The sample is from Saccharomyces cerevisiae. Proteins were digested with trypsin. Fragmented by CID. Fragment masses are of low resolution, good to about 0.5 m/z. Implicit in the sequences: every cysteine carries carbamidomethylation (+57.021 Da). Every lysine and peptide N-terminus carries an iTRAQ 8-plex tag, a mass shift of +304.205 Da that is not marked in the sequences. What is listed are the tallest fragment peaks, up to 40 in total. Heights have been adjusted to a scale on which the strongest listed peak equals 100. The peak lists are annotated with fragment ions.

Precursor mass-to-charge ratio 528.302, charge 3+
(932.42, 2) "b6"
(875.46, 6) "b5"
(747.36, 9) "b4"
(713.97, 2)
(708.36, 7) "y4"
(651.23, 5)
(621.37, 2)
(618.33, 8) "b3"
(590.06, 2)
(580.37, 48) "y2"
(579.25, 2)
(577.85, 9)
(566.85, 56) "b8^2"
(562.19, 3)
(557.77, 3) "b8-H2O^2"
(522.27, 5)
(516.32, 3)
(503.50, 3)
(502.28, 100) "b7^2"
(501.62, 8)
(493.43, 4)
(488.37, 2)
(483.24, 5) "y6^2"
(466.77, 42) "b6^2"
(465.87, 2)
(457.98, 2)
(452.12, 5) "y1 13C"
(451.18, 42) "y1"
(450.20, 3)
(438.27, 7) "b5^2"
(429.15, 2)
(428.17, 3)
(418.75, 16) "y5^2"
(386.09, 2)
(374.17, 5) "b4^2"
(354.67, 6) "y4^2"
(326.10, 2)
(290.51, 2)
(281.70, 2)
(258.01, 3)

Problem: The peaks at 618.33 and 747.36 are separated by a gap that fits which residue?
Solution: The distance between the peaks is 129.03, which fits the residue mass of glutamate (E), 129.04.

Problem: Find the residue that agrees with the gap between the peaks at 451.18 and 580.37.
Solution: It works out to 129.19, which fits glutamate (E) (residue mass 129.04).

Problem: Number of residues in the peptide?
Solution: The peptide is 9 residues long.

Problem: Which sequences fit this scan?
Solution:
- DVVEQGAEK 99%

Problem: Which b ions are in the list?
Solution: b3, b4, b5, b6, b7 and b8.

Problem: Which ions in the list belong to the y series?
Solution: y1, y2, y4, y5 and y6.